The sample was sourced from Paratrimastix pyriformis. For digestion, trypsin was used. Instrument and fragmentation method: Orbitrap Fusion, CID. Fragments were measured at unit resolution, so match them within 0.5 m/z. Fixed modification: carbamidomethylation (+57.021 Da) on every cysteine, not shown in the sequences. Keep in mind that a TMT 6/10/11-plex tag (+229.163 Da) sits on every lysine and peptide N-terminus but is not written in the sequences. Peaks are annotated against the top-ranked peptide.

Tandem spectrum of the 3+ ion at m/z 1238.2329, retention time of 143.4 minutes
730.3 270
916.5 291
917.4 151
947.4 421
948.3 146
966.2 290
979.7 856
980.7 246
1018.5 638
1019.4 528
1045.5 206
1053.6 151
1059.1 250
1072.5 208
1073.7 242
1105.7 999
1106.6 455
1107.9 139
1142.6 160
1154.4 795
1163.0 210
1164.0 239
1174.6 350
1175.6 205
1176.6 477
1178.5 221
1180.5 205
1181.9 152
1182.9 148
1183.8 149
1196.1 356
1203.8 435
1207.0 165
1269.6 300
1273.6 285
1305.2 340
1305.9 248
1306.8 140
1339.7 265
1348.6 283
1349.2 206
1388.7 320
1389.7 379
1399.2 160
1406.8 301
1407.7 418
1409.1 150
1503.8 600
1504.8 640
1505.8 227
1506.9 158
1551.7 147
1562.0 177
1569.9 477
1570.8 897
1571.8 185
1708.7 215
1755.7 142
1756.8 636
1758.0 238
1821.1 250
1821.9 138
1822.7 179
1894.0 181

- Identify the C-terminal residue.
  Arginine [R].

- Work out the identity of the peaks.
  1018.5 -> y(9), 1176.6 -> y(11), 1305.9 -> y(12), 1406.8 -> y(13), 1569.9 -> y(14), 1755.7 -> y(15), 947.4 -> y(16)²⁺, 1163.0 -> y(20)²⁺, 1399.2 -> y(24)²⁺, 730.3 -> b(4), 916.5 -> b(6), 1045.5 -> b(7), 1174.6 -> b(8), 1273.6 -> b(9), 1388.7 -> b(10), 1503.8 -> b(11), 979.7 -> b(15)²⁺, 1072.5 -> b(16)²⁺, 1154.4 -> b(17)²⁺, 1269.6 -> b(19)²⁺, 1348.6 -> b(21)²⁺, 1504.8 -> b(24)²⁺, 1551.7 -> y(14)-H2O, 1105.7 -> y(10) or y(19)²⁺, 917.4 -> b(6)+i, 1019.4 -> y(9)+i, 1175.6 -> b(8)+i, 1306.8 -> y(12)+i

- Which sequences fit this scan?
  EEELGEEEVDDGFLHWYTEASPSELSMQAR
Confidence: secure
Other candidates: nothing close

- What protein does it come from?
  Template-activating factor I (PAPYR_10315, A0ABQ8U934), residues 183 to 212.

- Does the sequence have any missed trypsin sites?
  No site was missed.

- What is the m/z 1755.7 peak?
  At m/z 1755.7 the ion is y(15), which denotes the last 15 residues (WYTEASPSELSMQAR), charge 1+.